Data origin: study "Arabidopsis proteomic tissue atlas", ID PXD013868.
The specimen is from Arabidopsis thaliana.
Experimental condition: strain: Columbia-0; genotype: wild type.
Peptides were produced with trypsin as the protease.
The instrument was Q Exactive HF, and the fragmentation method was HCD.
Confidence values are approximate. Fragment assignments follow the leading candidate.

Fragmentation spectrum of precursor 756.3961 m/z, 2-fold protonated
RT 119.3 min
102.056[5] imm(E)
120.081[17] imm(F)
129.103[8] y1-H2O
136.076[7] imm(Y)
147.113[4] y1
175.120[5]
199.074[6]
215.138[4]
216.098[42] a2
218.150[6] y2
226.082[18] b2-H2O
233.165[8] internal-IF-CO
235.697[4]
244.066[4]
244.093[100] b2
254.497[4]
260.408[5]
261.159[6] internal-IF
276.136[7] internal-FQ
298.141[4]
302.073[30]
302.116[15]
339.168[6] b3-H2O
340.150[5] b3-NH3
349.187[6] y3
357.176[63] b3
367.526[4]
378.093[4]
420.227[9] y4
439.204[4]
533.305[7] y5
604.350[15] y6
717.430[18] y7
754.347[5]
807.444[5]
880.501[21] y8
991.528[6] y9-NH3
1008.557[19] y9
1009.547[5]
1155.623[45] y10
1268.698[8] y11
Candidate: NEIFQYLALAMAK [fairly high]
Modifications: none
Calculated monoisotopic mass: 1510.7854 Da
Mass error: -5.1 ppm
Intensity explained: 81%
Bonds covered: 11 of 12
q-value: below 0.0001
Protein's organism: Arabidopsis thaliana
Residues the ladder does not order: N1-E2